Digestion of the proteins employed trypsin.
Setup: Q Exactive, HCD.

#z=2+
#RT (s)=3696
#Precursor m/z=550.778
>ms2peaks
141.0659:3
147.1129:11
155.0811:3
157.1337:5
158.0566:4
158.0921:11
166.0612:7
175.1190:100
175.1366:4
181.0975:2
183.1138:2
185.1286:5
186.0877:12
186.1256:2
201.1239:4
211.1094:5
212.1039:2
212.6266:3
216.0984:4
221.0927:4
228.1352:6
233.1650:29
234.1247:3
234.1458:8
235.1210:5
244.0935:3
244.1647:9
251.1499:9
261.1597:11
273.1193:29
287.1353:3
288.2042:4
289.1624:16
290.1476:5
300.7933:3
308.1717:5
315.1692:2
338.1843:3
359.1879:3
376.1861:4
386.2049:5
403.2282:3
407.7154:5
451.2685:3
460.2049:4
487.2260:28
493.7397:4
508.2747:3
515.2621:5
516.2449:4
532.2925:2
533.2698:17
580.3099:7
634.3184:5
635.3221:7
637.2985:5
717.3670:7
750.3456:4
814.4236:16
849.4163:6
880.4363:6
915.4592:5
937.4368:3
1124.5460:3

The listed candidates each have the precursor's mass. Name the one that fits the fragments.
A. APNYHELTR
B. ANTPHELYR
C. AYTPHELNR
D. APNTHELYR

B, that is, ANTPHELYR.

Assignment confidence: secure, 99%
Identified fragments:
mz,ion
175.1190,y1
338.1843,y2
451.2685,y3
580.3099,y4
717.3670,y5
359.1879,y5 2+
814.4236,y6
407.7154,y6 2+
915.4592,y7
515.2621,y8 2+
186.0877,b2
287.1353,b3
158.0921,a2